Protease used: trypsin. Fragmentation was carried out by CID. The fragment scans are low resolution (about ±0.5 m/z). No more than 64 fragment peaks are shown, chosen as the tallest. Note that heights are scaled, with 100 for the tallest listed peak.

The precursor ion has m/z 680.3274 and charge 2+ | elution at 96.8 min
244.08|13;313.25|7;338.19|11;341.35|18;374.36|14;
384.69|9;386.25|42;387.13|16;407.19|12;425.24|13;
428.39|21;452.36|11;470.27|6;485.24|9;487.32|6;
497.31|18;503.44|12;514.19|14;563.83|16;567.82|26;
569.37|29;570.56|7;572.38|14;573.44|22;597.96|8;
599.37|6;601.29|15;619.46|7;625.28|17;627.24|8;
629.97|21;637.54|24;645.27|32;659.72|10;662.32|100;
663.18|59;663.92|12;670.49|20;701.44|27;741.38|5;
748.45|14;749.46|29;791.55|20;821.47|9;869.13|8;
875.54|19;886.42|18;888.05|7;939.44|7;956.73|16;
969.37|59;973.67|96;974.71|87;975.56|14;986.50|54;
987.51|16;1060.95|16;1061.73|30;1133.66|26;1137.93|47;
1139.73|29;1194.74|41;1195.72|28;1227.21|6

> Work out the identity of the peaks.
386.25,y3
485.24,y4
701.44,y6
986.50,y9
1133.66,y10
374.36,b3
875.54,b8
1194.74,b11
956.73,b9-H2O
987.51,y9 isotope
1195.72,b11 isotope

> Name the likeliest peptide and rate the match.
IIFPSTSEVYGM[Oxidation]
Probability correct: 0.99
Not ruled out: none

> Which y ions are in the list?
y3, y4, y6, y9 and y10.

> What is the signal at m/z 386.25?
m/z 386.25 represents y3, namely the last 3 residues (YGM), charge 1+.

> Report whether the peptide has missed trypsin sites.
None present.